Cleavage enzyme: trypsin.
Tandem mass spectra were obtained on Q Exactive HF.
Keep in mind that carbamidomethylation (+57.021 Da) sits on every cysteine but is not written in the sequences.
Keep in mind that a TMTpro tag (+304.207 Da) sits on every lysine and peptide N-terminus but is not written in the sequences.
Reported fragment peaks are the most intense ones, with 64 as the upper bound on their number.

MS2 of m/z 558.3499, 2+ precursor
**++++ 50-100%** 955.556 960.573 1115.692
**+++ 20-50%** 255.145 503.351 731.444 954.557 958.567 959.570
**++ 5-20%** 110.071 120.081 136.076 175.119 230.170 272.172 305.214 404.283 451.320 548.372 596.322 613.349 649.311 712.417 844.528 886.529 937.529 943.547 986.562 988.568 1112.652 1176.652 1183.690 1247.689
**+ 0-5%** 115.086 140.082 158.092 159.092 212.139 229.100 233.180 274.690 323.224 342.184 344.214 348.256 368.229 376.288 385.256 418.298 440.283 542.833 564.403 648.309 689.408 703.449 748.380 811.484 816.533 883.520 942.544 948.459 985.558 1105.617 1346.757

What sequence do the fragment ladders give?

The uncharged mass of the precursor at m/z 558.3499 (2+) is 1114.685 Da.

From the C-terminus, the y series, with water plus one proton (19.018) as its origin:
y1 175.119: +156.101 = R
y2 272.172: +97.053 = P
y3 385.256: +113.084 = L/I
y5 613.349: +228.093 = tentatively D + L/I, or E + V, or M + P, or N + N, order unknown
y6 712.417: +99.068 = V
MH+ - last y ion: 403.28 = V with the terminal +304.21

With a proton (1.007) as the starting point, the b ladder from the N-terminus reads:
b1 404.283: +403.276 = V with the terminal +304.21
b2 503.351: +99.068 = V
b4 731.444: +228.093 = tentatively D + L/I, or E + V, or M + P, or N + N, order unknown
b5 844.528: +113.084 = L/I
How far from the last b ion to MH+ minus water? 253.15 = tentatively P + R, order unknown

Putting the steps together: VV<228.093>LPR. This is not a full sequence. Mass does not tell L from I, so L stands for either.

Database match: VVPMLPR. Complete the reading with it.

- PM: calculated 228.093, observed 228.093
Peptide mass: 1114.686 Da (calculated).

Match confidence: 99%
Assignments:
175.119,y(1) +R
272.172,y(2) +P
385.256,y(3) +L
613.349,y(5) +PM
712.417,y(6) +V
404.283,b(1) +V
503.351,b(2) +V
731.444,b(4) +PM
844.528,b(5) +L
158.092,y(1)-17
255.145,y(2)-17
368.229,y(3)-17
596.322,y(5)-17
376.288,a(1)
703.449,a(4)
816.533,a(5)
1115.692,parent
342.184,internal PML
305.214,tag ion